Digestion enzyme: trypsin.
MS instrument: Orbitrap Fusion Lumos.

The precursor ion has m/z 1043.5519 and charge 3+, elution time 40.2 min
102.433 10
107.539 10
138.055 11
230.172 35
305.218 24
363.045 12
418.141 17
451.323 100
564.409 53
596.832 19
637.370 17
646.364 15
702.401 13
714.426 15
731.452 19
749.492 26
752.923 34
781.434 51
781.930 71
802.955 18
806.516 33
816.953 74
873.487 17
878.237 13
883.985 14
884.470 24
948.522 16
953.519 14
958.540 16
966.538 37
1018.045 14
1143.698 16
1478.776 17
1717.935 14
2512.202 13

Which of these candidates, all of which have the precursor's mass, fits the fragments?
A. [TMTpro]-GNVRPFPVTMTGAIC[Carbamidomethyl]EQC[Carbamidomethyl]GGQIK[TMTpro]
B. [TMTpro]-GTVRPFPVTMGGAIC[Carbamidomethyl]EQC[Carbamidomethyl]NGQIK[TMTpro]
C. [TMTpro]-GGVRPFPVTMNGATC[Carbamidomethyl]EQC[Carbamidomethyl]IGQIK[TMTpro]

(A)
For the b and y ions, the match counts are 13 for A, 4 for B and 3 for C.

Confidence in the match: 0.99
Ions assigned:
ion	m/z
tag ion	305.218
C[Carbamidomethyl]EQ internal	418.141
y1	451.323
y2	564.409
b10^2	702.401
b4-17	714.426
b4	731.452
y4	749.492
b11^2	752.923
b12^2	781.434
b12^2 13C	781.930
y5	806.516
b13^2	816.953
b14^2	873.487
b15^2	953.519
b6-17	958.540
y6	966.538
b16^2	1018.045
y10-18	1478.776